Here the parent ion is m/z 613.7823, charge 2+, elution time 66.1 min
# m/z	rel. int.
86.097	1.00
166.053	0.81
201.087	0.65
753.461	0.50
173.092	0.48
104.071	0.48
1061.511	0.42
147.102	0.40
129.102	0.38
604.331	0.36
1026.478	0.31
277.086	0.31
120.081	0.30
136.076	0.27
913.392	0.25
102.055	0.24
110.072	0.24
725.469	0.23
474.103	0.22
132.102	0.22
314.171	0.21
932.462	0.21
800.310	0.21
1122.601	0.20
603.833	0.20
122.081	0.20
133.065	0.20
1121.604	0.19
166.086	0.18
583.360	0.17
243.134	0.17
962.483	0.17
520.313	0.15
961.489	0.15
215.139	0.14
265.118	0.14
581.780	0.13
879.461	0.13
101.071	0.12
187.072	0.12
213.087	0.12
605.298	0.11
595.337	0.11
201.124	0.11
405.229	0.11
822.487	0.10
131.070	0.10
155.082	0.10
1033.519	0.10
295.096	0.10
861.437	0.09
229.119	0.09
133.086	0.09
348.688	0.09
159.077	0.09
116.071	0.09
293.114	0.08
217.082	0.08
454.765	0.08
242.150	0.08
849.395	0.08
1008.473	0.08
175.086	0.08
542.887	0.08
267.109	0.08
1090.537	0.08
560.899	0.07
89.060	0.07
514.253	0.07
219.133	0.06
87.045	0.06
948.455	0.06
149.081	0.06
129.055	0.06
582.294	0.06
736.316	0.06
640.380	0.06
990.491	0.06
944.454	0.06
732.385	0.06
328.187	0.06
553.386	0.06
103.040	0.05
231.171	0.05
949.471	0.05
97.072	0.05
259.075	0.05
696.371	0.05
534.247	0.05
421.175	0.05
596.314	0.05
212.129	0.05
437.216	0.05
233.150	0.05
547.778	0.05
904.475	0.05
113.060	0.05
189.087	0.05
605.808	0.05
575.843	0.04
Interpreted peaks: {"86.097": "L/I immonium", "101.071": "Q immonium", "102.055": "E immonium", "136.076": "Y immonium", "166.053": "y1", "173.092": "a2", "201.087": "b2", "277.086": "y2-H2O", "295.096": "y2", "314.171": "b3", "581.780": "precursor-CH4SO(2+)", "736.316": "y6-CH4SO", "800.310": "y6", "849.395": "y7-CH4SO", "904.475": "a8", "913.392": "y7", "932.462": "b8", "962.483": "y8-CH4SO", "1008.473": "y8-H2O", "1026.478": "y8", "1033.519": "a9", "1061.511": "b9"}
Call: AELLQVDYEM(+15.99)
Probability correct: 95%
Error: -2.9 ppm
Intensity explained: 40%
Bond coverage: 5 of 9
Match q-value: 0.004
From protein: Adenomatous polyposis coli protein 2 (APC2, O95996)
Residues: 441-450
Protein's organism: Homo sapiens
Order taken from the database: A1-E2, Q5-Y8

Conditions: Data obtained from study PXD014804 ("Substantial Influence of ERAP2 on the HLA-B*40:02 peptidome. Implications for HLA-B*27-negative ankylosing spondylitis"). Species of origin: Homo sapiens. Sample details: strain: HMy2.C1R transfected with HLA-B*40:02; material: B lymphoblastoid cells; extract: HLA class I-bound peptides (W6/32 immunoaffinity, acid elution). The peptides were measured without protease digestion. Mass spectrometer: Q Exactive. Fragmentation method: HCD.